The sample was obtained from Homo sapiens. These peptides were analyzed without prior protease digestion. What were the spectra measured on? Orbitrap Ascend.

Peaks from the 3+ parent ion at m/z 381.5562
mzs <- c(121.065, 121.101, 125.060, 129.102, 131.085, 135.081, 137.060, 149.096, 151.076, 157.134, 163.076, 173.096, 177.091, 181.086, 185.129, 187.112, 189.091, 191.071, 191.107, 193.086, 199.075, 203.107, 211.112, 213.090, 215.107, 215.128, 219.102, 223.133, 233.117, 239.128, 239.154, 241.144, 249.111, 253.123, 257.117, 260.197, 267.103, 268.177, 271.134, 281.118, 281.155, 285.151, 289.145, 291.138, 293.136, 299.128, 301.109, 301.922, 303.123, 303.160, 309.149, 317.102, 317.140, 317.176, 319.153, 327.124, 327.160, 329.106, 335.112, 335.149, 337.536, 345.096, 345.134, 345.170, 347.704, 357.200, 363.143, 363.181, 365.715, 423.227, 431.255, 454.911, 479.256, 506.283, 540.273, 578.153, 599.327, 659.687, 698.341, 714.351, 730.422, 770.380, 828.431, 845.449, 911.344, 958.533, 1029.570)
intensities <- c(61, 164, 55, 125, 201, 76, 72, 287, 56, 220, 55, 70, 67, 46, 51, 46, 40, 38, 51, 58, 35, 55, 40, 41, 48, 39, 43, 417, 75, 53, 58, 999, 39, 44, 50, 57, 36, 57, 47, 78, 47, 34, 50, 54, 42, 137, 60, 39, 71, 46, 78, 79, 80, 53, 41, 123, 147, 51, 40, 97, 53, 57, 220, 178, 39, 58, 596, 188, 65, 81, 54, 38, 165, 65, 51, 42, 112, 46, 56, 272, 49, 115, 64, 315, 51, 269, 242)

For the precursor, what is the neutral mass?
1141.647 Da, i.e. (m/z − 1.00728) × 3.

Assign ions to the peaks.
260.197 y2; 730.422 y6; 365.715 y6++; 845.449 y7; 423.227 y7++; 958.533 y8; 1029.570 y9; 185.129 b2; 506.283 b9++; 357.200 y6-NH3++; 157.134 a2

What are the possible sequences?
{"LALDERGQKL": 0.99}